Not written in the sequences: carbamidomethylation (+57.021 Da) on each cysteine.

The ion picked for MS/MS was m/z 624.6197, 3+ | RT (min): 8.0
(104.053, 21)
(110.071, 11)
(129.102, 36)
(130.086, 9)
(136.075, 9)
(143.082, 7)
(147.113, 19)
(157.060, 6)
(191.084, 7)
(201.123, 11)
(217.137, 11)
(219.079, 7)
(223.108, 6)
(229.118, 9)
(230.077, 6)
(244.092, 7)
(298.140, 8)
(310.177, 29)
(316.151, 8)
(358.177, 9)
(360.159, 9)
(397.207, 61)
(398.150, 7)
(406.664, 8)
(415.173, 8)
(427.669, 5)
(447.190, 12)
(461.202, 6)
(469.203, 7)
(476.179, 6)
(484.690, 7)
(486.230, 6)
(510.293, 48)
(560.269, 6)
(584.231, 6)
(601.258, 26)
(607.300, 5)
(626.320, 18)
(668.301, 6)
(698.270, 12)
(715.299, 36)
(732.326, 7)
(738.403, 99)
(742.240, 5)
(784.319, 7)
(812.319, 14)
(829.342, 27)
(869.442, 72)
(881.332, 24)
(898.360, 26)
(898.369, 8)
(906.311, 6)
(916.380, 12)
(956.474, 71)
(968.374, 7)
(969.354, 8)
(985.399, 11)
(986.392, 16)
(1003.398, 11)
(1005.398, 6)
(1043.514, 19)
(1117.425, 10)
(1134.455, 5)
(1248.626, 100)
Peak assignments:
* 104.053 = Imm-M
* 129.102 = y1-18
* 130.086 = y1-17
* 136.075 = Imm-Y
* 147.113 = y1
* 191.084 = int. SM-28
* 201.123 = int. IS
* 219.079 = int. SM
* 229.118 = int. ID
* 230.077 = int. ND
* 244.092 = int. DQ
* 298.140 = int. DIS-18
* 310.177 = y2
* 316.151 = int. DIS
* 358.177 = b3
* 360.159 = int. MID
* 397.207 = y3
* 406.664 = b7-17^2
* 415.173 = b7^2
* 447.190 = int. SMID
* 469.203 = b4-17
* 486.230 = b4
* 510.293 = y4
* 584.231 = b5-17
* 601.258 = b5
* 698.270 = b6-17
* 715.299 = b6
* 738.403 = y6
* 812.319 = b7-17
* 829.342 = b7
* 869.442 = y7
* 898.369 = b8-18
* 916.380 = b8
* 956.474 = y8
* 985.399 = b9-18
* 986.392 = b9-17
* 1003.398 = b9
* 1043.514 = y9
* 1117.425 = b10-17
* 1134.455 = b10
First choice: KNDQDNNSSMIDISYK, confident
Modifications: none
Matched intensity: 73%
Bond coverage: 12 of 15
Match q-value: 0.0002
Precursor neutral mass: 1870.837 Da
Order not fixed by the main ion series: K1-D3, I11-D12

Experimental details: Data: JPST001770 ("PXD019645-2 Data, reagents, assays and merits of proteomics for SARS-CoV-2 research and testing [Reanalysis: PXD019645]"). Cleavage enzyme: trypsin. For these measurements the instrument was Orbitrap Fusion Lumos.